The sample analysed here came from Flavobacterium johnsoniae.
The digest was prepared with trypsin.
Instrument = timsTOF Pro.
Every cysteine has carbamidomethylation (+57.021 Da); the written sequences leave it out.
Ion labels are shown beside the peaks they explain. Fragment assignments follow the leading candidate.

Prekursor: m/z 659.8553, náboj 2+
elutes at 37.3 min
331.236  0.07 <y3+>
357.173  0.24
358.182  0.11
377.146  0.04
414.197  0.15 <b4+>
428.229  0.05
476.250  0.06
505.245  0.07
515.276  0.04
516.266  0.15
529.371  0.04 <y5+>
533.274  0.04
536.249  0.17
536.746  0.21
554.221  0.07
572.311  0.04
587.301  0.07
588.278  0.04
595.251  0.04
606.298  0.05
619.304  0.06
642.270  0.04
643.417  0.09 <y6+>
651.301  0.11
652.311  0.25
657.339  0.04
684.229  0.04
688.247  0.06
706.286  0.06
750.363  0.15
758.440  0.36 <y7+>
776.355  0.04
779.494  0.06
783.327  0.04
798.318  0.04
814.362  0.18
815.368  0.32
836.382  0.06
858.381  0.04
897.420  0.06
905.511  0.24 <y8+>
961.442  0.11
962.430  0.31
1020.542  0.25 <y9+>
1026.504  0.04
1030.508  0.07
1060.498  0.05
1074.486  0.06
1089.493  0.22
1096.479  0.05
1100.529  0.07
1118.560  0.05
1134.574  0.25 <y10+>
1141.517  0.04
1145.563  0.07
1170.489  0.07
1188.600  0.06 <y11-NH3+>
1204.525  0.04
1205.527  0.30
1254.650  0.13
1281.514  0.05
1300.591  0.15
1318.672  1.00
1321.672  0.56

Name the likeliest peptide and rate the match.
LANDFDNVVAIK
Reliability: 99%
Likely interfering peptide: IDQFYDM[+15.9949]IEK, charge 2, m/z 659.31; its peaks: y5+ 651.301, y6+ 814.362, y8+ 1089.493, y9+ 1204.525